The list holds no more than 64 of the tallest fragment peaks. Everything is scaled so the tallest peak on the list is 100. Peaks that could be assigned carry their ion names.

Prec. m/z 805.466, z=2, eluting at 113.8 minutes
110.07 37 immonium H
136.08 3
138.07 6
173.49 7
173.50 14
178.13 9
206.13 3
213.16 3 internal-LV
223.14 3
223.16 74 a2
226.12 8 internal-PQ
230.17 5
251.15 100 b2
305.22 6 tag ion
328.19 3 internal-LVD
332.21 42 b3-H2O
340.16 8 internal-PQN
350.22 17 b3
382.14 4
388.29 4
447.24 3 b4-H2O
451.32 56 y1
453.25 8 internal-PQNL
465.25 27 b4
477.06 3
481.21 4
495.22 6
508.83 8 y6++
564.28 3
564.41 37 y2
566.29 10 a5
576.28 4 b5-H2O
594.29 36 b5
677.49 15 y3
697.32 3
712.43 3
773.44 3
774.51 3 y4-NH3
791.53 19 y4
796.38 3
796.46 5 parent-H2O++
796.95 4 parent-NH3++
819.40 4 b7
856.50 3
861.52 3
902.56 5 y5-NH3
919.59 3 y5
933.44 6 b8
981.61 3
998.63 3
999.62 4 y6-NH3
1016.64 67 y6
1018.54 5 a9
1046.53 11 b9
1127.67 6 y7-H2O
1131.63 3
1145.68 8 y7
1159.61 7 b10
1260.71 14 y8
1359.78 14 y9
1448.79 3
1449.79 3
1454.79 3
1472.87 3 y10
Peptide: HLVDEPQNLIK[TMTpro], probability 99%
Modified residues: a TMTpro tag on K11 | Molecular formula: C66[13C]7H121N17[15N]2O21 | Protein match: Albumin (ALB, P02769) | Taxon: Bos taurus | Residues whose order the peaks leave open: none

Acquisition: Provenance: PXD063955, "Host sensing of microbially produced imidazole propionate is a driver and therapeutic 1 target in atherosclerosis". Sampled organism(s): Mus musculus. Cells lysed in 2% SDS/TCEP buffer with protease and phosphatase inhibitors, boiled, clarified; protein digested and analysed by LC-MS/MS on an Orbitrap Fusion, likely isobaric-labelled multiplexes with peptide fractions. The protease here was trypsin. These are HCD spectra acquired on Orbitrap Fusion.